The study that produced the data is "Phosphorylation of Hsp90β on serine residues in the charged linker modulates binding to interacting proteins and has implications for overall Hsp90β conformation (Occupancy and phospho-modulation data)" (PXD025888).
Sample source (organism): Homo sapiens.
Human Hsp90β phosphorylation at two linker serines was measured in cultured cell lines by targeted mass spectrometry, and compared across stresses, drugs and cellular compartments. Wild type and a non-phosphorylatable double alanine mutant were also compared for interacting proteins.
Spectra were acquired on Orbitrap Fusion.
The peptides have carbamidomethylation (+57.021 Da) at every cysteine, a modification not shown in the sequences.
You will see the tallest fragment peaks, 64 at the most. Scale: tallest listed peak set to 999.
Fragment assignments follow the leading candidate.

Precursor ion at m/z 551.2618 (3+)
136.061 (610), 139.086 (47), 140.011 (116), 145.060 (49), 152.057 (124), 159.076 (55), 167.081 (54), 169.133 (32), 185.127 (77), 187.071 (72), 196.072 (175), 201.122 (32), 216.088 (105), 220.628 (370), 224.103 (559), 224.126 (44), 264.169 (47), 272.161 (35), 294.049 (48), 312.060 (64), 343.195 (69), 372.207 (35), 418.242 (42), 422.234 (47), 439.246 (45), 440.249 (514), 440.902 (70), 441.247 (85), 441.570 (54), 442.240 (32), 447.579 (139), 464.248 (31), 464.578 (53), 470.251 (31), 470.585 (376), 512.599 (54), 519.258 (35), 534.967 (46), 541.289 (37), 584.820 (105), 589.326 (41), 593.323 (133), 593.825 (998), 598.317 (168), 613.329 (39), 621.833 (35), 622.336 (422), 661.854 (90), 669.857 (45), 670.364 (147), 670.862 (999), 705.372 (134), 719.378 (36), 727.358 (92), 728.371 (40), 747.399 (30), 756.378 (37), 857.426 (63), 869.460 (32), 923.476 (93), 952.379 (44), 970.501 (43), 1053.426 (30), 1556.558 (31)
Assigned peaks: 185.127 (y1 +R[Label:13C(6)15N(4)]), 272.161 (y2 +S), 343.195 (y3 +A), 440.249 (y4 +P), 220.628 (y4²⁺), 541.289 (y5 +T), 598.317 (y6 +G), 727.358 (y7 +E), 923.476 (y9 +PV), 593.825 (y11²⁺ +PR[Label:13C(6)15N(4)]), 622.336 (y12²⁺ +G), 670.862 (y13²⁺ +P), 447.579 (y13³⁺), 145.060 (b2 +GS), 312.060 (b3 +S[Phospho]), 422.234 (y4-H2O), 584.820 (y11-H2O²⁺), 613.329 (y12-H2O²⁺), 661.854 (y13-H2O²⁺), 705.372 (y14-H3PO4²⁺), 294.049 (b3-H2O), 728.371 (b8-H3PO4), 159.076 (int(GT)), 187.071 (int(EG)), 264.169 (int(PR[Label:13C(6)15N(4)])), 418.242 (int(PGPR[Label:13C(6)15N(4)])), 589.326 (int(PR[Label:13C(6)15N(4)]PVE)), 441.247 (y4 M+1)
Best match: GSS[Phospho]PGPR[Label:13C(6)15N(4)]PVEGTPASR[Label:13C(6)15N(4)] (prob. 0.99)
Modifications: phosphorylation on S3, a heavy SILAC label on R7 and a heavy SILAC label on R16
Theoretical neutral mass: 1650.7630 Da
Error: +0.4 ppm
Explained intensity: 59%
Cleavages seen: 12 of 15
Source protein: Chromatin assembly factor 1 subunit B (CHAF1B, Q13112)
Position in protein: 408-423
Taxon: Homo sapiens
Residues the ladder does not order: G1-S2, P6-R7, P8-V9